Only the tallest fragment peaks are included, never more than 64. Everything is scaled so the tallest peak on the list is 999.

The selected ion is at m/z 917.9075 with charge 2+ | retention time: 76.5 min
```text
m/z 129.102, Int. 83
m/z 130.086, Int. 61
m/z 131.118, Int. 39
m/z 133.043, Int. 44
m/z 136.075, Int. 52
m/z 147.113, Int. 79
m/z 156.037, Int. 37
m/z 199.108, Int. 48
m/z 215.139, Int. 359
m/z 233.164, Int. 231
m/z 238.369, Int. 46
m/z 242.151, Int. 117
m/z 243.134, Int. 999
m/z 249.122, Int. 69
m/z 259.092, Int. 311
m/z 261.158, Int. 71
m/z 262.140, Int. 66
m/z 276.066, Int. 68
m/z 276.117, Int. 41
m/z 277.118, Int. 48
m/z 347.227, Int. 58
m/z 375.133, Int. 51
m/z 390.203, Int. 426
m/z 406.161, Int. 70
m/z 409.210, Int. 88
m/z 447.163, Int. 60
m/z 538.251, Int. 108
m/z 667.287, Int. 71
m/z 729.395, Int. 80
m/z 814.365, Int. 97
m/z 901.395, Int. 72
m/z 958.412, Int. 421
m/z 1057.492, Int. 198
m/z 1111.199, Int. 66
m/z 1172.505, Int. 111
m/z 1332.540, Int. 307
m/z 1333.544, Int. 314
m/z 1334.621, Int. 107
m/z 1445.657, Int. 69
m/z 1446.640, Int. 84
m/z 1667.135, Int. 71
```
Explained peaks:
147.11,y1
262.14,y2
409.21,y3
538.25,y4
667.29,y5
814.37,y6
901.40,y7
958.41,y8
1057.49,y9
1172.51,y10
1332.54,y11
243.13,b2
390.20,b3
129.10,y1-H2O
130.09,y1-NH3
215.14,a2
233.16,internal FL-CO
249.12,internal EF-CO
259.09,internal EE
261.16,internal FL
276.07,internal C[Carbamidomethyl]D
277.12,internal EF
375.13,internal C[Carbamidomethyl]DV
406.16,internal FEE
133.04,immonium C(cam)
1333.54,y11 isotope
Putative IDs:
- IEFLC[Carbamidomethyl]DVGSFEEFDK [90%]
Chemical formula: C83H119N17O28S
Monoisotopic mass: 1833.8131 Da
Mass error: -6.9 ppm
Intensity explained: 83%
Protein: Acetyl-coenzyme A carboxylase carboxyl transferase subunit beta (accD, O25604)
Position in protein: 65-79

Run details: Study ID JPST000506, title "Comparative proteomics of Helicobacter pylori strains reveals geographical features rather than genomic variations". Sample conditions: organism: Helicobacter pylori. Proteins were subjected to digestion with trypsin.